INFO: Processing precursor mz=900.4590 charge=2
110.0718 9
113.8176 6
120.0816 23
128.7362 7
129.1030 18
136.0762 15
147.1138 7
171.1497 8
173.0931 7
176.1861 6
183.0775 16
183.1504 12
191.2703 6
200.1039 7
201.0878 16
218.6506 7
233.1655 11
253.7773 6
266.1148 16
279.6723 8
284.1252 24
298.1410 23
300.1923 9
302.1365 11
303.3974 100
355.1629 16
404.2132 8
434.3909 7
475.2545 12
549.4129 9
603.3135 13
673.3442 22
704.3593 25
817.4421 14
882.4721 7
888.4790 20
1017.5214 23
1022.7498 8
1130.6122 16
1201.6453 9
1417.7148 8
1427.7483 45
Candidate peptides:
1) EATAPEAIEAITGAAQEK [99%]
Chemical formula: C76H126N20O30 | Calculated monoisotopic mass: 1798.8949 Da | Mass error: +4.8 ppm | Share of listed intensity explained: 51% | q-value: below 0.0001 | Protein: Mitochondrial inner membrane protease ATP23 (Dmel\CG5131, Q9VJD0) | Position in protein: 11-28 | Species: Drosophila melanogaster | Precursor neutral mass: 1798.903 Da
Fragment annotation: 147.1138 (y1), 404.2132 (y3), 475.2545 (y4), 603.3135 (y6), 704.3593 (y7), 817.4421 (y8), 888.4790 (y9), 1017.5214 (y10), 1130.6122 (y11), 1201.6453 (y12), 1427.7483 (y14), 201.0878 (b2), 302.1365 (b3), 129.1030 (y1-H2O), 183.0775 (b2-H2O), 284.1252 (b3-H2O), 355.1629 (b4-H2O), 173.0931 (a2), 200.1039 (int(AQ)), 298.1410 (int(APE))

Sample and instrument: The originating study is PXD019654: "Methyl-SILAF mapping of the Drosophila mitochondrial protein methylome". Organism of origin: Drosophila melanogaster. Proteins were subjected to digestion with trypsin. The spectra were recorded with HCD fragmentation.